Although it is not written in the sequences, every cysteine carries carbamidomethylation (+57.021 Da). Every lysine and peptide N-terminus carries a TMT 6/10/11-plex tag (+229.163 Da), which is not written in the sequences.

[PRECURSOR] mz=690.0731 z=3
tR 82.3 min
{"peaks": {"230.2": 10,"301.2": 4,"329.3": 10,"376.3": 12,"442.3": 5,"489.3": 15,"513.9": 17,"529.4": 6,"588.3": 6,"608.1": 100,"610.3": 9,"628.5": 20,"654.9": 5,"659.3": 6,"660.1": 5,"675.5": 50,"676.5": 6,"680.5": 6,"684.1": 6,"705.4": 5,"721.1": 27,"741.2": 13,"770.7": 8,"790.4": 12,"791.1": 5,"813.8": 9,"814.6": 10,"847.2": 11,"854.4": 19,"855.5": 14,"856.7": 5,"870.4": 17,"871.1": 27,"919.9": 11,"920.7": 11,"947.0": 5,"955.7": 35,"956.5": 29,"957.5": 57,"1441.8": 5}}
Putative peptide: not identified
Neutral mass: 2067.197 Da

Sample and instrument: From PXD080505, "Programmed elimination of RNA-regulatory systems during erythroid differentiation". Species listed for the study: Homo sapiens and Mus musculus. Experimental condition: material: sorted blood reticulocytes; method: TMT multiplexed, SPS-MS3 with FAIMS; fraction: BPRP fraction 05. The proteins had been digested by trypsin. The data were collected using CID fragmentation. Fragment tolerance: 0.5 m/z.